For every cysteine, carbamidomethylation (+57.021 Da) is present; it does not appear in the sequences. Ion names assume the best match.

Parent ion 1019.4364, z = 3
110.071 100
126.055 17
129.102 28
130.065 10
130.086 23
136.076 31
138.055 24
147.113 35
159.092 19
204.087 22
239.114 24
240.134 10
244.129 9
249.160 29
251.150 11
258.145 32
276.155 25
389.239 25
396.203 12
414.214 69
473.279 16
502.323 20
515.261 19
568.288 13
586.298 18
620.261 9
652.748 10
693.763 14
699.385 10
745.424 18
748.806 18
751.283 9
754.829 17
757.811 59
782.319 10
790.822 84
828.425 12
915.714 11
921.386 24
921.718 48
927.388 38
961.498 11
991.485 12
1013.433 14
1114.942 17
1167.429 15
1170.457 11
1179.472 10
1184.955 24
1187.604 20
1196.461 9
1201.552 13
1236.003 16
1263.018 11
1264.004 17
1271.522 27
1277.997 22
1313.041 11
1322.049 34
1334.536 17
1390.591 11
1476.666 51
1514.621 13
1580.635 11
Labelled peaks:
m/z 110.071: immonium H
m/z 790.822: b14^2
m/z 414.214: b3
m/z 1476.666: y12
m/z 927.388: y24^3
m/z 147.113: y1
m/z 1322.049: y23^2
m/z 258.145: y2-H2O
m/z 136.076: immonium Y
m/z 249.160: a2
m/z 129.102: y1-H2O
m/z 1271.522: y22^2
m/z 389.239: y3
m/z 276.155: y2
m/z 1184.955: b21^2
m/z 239.114: HT internal
m/z 130.086: y1-NH3
m/z 1277.997: b22^2
m/z 502.323: y4
m/z 159.092: immonium W
m/z 515.261: b4
m/z 745.424: y6
m/z 586.298: b5
m/z 1334.536: b23^2
m/z 1114.942: y19^2
m/z 1236.003: y21^2
m/z 1013.433: precursor-H2O^3
m/z 568.288: b5-H2O
m/z 396.203: b3-H2O
m/z 828.425: b7
m/z 251.150: LH internal
m/z 1580.635: b14
m/z 1263.018: y22-NH3^2
m/z 961.498: y8
m/z 1170.457: y20-H2O^2
m/z 1313.041: y23-H2O^2
m/z 699.385: b6
m/z 1179.472: y20^2
Match: YLHTALEGMANPEDPECESEGWLLEK with a calcium ion in place of two protons (+37.947 Da) (unlocalised) 0.90
Protein's organism: Bos taurus | Neutral mass: 3055.287 Da

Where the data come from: Species sampled: Bos taurus. Sample conditions: material: rod outer segment membranes. Proteolysis: trypsin. Fragmentation by HCD; spectra measured on Orbitrap Exploris 480.